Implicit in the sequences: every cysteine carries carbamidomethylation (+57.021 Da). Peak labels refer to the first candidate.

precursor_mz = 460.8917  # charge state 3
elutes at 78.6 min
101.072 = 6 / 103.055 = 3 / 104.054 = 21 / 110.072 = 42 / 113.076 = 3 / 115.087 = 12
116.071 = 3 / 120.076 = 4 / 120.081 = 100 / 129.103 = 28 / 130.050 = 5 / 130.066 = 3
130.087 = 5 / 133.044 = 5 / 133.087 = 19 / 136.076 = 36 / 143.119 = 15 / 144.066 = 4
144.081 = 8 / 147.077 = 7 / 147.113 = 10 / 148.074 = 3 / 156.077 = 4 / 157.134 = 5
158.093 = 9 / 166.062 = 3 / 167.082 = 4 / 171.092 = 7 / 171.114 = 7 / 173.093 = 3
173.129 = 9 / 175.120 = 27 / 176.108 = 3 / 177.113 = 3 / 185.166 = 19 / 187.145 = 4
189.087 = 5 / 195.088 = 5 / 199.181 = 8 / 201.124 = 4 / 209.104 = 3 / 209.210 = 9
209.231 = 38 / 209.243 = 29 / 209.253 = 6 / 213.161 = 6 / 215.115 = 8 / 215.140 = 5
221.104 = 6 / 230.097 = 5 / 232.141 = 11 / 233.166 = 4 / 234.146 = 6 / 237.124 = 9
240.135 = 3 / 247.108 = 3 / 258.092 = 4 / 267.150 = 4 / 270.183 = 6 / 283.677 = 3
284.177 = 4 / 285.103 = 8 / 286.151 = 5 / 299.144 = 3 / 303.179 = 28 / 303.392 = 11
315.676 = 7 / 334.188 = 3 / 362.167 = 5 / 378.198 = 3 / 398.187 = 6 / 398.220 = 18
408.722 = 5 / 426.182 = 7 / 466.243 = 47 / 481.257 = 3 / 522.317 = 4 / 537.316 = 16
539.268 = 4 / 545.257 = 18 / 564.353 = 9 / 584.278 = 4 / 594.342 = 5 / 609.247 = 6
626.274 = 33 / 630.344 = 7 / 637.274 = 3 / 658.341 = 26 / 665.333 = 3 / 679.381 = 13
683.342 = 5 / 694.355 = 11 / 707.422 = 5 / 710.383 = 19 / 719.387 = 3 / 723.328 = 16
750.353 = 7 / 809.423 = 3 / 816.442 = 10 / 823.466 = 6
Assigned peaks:
y1: 175.120
y2: 232.141
y3: 303.179
y4: 466.243
y5: 626.274
y6: 723.328
y6^2+: 362.167
b3: 398.220
b4: 545.257
b5: 658.341
b6^2+: 378.198
y1-17: 158.093
y2-17: 215.115
y3-17: 286.151
y5-17: 609.247
b4-64: 481.257
b5-64: 594.342
a2: 233.166
a5: 630.344
internal-PC-28: 230.097
internal-PC: 258.092
internal-HM(+15.99): 285.103
internal-IHM(+15.99): 398.187
imm. M: 104.054
imm. H: 110.072
imm. F: 120.081
imm. C(cam): 133.044
imm. Y: 136.076
ID: FIHM(+15.99)LPCYAGR
Chance of being right: 0.99
Explained intensity: 49%; Bonds covered: 8 of 10; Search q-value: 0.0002; Neutral mass: 1379.653 Da; Stretches of unproven order: F1-H3

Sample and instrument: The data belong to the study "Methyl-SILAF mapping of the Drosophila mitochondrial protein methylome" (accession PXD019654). The sample derives from Drosophila melanogaster. Peptides were generated by digestion with trypsin. Fragmentation = HCD.